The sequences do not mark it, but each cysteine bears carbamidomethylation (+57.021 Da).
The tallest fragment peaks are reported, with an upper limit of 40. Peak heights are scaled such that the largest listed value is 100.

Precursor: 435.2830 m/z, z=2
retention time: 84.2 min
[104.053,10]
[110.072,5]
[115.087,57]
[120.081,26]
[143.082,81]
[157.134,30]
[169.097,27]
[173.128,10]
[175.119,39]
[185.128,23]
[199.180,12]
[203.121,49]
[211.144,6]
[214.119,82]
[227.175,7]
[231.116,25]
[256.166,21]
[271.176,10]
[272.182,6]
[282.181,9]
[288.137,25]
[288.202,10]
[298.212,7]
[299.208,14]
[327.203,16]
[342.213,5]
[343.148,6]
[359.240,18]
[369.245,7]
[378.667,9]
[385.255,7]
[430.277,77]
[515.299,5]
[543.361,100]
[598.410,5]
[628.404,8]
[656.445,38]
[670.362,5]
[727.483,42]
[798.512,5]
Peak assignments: 543.36 y5, 214.12 b3, 143.08 b2, 430.28 y4, 115.09 a2, 727.48 y7, 175.12 y1, 656.45 y6, 157.13 internal AL-28, 185.13 internal AL, 256.17 internal AAL, 359.24 y3, 327.20 b4, 299.21 a4, 199.18 internal LL-28, 271.18 y2-17, 288.20 y2, 298.21 internal ALL, 227.18 internal LL, 272.18 y5^2+, 798.51 y8, 342.21 y3-17
Matches:
* AAALLAALR, 99%
Mods: none | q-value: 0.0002 | Source protein: Flagellar associated protein (CHLRE_09g387689v5, A0A2K3DDV4) | Organism: Chlamydomonas reinhardtii | Measured neutral mass: 868.551 Da | Order not fixed by the main ion series: none

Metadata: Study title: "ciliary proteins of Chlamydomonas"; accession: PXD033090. Material from Chlamydomonas reinhardtii was analysed. Experimental condition: strain: 21gr (CC-1690, mt+); genotype: wild type; material: cilia. Enzymatic digestion was performed using trypsin. Instrument: Q Exactive HF, HCD.